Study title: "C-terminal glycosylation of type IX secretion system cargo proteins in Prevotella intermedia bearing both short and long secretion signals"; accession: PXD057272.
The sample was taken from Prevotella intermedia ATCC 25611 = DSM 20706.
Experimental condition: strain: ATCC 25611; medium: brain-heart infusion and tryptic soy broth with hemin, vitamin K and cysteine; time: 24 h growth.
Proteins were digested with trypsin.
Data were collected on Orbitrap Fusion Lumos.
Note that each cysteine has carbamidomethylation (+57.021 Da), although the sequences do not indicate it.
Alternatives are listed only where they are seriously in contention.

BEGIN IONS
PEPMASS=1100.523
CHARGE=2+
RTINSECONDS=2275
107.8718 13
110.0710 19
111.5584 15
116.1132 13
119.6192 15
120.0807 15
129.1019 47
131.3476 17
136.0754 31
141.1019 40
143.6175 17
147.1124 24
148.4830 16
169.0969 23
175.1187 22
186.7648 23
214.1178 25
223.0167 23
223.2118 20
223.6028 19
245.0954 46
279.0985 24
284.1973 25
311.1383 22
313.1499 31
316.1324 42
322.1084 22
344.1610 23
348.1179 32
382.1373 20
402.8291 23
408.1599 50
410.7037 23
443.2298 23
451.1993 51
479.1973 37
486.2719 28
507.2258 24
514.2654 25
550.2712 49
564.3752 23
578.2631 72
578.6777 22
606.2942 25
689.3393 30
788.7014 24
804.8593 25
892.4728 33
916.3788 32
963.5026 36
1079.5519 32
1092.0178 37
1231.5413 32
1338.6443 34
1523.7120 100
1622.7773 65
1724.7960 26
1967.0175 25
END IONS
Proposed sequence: APM(ox)YVVGETTGDAHFSFVQK (confidence 0.90)
Chemical formula: C99H146N24O31S
Theoretical neutral mass: 2199.0307 Da
Intensity explained: 49%
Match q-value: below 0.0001
Organism: Prevotella intermedia
Residues whose order the peaks leave open: A1-P2, G7-D12, H14-Q19
Assigned peaks:
  147.11 y1
  892.47 y7
  963.50 y8
  1523.71 y14
  1622.78 y15
  169.10 b2
  316.13 b3
  479.20 b4
  578.26 b5
  129.10 y1-H2O
  514.27 b5-CH4SO
  141.10 a2
  451.20 a4
  550.27 a5
  1092.02 prec-NH3²⁺
  408.16 internal-PM(ox)Y
  507.23 internal-PM(ox)YV
  606.29 internal-PM(ox)YVV
  110.07 imm. H
  120.08 imm. F
  136.08 imm. Y